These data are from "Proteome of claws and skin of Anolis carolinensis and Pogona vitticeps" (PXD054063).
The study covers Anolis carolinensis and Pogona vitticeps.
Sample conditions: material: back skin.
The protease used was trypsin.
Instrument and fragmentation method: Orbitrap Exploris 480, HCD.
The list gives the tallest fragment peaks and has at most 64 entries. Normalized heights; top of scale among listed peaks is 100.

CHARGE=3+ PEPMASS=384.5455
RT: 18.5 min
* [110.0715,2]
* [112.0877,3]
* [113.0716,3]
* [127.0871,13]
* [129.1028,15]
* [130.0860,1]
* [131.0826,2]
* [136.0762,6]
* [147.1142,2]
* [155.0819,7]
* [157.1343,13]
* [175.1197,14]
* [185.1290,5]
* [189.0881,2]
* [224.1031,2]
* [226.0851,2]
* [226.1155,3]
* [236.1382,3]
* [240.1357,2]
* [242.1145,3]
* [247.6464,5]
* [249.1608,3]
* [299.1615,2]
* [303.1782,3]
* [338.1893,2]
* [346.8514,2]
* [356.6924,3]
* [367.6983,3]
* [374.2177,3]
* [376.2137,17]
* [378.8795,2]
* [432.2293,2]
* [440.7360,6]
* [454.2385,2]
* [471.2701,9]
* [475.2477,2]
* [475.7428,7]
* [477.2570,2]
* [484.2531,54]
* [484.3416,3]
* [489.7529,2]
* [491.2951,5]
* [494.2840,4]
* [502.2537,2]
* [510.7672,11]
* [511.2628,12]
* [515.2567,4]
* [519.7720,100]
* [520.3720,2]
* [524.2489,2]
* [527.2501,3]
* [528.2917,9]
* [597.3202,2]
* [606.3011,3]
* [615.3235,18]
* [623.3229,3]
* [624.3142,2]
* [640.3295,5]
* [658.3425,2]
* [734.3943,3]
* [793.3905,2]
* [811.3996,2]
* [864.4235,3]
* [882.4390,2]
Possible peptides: {"IASEKEYRR": "confident, 99%"}
PTMs: none; Elemental formula: C49H82N16O16; Calculated monoisotopic mass: 1150.6095 Da; Mass error: +4.5 ppm; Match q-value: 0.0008; Order not shown by the fragments: Y7-R8
Ions assigned: 112.09 = immonium R-NH3, 136.08 = immonium Y, 157.13 = a2, 175.12 = y1, 185.13 = b2, 247.65 = y3++, 346.85 = y8+++, 367.70 = y5-NH3++, 376.21 = y5++, 440.74 = y6++, 475.25 = y7-H2O++, 475.74 = y7-NH3++, 477.26 = y3-NH3, 484.25 = y7++, 494.28 = y3, 510.77 = y8-H2O++, 511.26 = y8-NH3++, 519.77 = y8++, 606.30 = y4-NH3, 623.32 = y4, 640.33 = b6-H2O, 658.34 = b6, 734.39 = y5-NH3